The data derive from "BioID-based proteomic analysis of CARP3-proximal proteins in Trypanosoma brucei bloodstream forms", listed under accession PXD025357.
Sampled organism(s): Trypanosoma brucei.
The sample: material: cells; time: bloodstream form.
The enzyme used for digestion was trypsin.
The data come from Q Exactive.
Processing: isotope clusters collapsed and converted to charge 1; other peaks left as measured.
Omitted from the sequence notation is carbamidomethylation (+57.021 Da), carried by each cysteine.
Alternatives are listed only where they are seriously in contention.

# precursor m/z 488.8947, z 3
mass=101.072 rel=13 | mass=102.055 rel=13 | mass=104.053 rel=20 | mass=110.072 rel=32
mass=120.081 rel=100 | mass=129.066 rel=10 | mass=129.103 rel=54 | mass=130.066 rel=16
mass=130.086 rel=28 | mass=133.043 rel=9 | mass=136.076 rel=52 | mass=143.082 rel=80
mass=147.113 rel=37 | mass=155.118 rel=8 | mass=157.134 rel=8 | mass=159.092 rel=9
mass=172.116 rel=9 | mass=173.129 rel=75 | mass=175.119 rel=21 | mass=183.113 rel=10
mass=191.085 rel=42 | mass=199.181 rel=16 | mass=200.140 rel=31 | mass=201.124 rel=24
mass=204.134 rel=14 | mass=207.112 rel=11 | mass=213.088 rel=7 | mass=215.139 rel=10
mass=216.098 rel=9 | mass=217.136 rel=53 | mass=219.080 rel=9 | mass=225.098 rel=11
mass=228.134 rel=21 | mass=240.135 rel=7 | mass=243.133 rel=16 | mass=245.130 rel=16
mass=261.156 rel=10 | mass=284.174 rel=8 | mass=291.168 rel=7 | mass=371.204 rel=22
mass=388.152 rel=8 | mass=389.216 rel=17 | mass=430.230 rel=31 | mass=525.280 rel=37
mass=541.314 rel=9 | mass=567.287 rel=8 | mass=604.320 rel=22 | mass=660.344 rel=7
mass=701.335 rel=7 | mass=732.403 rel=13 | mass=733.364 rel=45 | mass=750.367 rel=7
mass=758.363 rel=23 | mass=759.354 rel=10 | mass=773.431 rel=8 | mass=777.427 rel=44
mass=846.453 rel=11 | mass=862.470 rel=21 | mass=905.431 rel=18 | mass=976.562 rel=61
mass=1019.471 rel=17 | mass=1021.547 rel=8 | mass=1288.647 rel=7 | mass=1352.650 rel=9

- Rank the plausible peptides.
  SMNLNFGCAVSHK
Estimated probability: 99%

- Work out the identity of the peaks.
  {"y1": 147.113, "y2": 284.174, "y3": 371.204, "y5": 541.314, "y6": 701.335, "y7": 758.363, "y8": 905.431, "y9": 1019.471, "b2": 219.080, "y1-H2O": 129.103, "y1-NH3": 130.086, "a2": 191.085, "immonium M": 104.053, "immonium H": 110.072, "immonium F": 120.081, "immonium C(cam)": 133.043}

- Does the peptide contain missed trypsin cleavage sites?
  Missed cleavages: none.

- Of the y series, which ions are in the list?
  y1, y2, y3, y5, y6, y7, y8 and y9.